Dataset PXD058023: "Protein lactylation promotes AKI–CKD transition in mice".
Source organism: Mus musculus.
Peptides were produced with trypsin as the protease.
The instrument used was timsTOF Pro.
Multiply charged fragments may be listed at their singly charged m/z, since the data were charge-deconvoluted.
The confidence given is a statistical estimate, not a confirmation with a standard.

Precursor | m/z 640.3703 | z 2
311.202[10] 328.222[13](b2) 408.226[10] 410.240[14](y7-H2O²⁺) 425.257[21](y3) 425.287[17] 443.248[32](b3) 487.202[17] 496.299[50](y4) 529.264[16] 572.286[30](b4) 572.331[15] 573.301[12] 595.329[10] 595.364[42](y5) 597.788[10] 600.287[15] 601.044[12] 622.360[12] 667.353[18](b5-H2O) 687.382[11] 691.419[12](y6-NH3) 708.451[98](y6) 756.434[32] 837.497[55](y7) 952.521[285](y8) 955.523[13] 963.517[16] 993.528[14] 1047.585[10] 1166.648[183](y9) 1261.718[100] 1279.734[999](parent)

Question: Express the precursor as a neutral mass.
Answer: That works out to 1278.726 Da: (m/z − 1.00728) × 2.

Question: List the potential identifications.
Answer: LK(+86.04)DEIVAHLR 0.90

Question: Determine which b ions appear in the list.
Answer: b2, b3 and b4.